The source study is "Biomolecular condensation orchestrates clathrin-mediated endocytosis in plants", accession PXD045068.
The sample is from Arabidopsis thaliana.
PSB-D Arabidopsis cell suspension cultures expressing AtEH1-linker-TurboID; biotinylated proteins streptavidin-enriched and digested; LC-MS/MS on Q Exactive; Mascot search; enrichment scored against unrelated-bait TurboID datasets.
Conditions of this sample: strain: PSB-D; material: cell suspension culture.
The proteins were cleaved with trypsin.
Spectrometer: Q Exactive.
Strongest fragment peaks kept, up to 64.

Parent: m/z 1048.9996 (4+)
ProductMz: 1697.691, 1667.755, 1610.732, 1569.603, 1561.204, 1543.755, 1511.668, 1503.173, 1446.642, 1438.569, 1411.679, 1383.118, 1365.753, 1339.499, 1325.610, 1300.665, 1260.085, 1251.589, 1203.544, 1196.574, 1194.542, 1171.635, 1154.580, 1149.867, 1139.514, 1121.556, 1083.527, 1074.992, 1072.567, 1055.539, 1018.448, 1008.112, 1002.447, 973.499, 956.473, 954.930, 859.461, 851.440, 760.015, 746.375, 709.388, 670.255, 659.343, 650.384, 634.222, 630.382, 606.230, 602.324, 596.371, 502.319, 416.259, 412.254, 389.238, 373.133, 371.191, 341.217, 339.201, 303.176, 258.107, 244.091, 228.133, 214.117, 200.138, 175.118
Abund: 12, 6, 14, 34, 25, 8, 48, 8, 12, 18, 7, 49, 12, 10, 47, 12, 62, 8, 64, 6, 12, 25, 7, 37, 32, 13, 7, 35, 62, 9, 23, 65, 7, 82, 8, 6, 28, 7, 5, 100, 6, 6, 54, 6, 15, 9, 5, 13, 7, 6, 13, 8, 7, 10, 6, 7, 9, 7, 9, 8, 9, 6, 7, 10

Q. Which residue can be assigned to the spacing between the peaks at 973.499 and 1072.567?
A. The observed gap, 99.068, agrees with the residue mass of valine (V), 99.068.

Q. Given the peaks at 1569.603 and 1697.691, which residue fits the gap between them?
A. The step is 128.088; lysine (K) has residue mass 128.095 and matches it.

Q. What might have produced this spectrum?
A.
#1 DSYMHPQFMSDVMKPLQIEQLMDQEVVNLSGGELQR - 99%

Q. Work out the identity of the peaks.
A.
y1: 175.12
internal-NL-CO: 200.14
internal-VN: 214.12
internal-NL: 228.13
internal-DQ: 244.09
internal-EQ: 258.11
y2: 303.18
internal-PLQ: 339.20
internal-QIE: 371.19
internal-DQE: 373.13
y3: 416.26
y5: 602.32
a5: 606.23
b5: 634.22
y6: 659.34
b11++: 670.26
internal-PLQIEQ: 709.39
y7: 746.38
b19+++: 760.02
y8: 859.46
y9-NH3: 956.47
y9: 973.50
b25+++: 1008.11
b17++: 1018.45
y10-NH3: 1055.54
y10: 1072.57
b18++: 1074.99
b19++: 1139.51
b29+++: 1149.87
y11: 1171.64
b20-H2O++: 1194.54
b20++: 1203.54
b21++: 1260.09
b22++: 1325.61
b11: 1339.50
b23++: 1383.12
b12: 1438.57
b25++: 1511.67
y14: 1543.76
b26++: 1561.20
b13: 1569.60
b27++: 1610.73
b28++: 1667.76
b14: 1697.69

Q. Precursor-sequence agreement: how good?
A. Theoretical m/z 1049.0007; mass error -1.1 ppm.

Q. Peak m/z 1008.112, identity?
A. mz=1008.112; ion=b25+++; description=the first 25 residues (DSYMHPQFMSDVMKPLQIEQLMDQE), charge 3+

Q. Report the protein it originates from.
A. ABC transporter E family member 2 (ABCE2, Q8LPJ4), residues 440 to 475.

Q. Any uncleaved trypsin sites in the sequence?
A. It has none.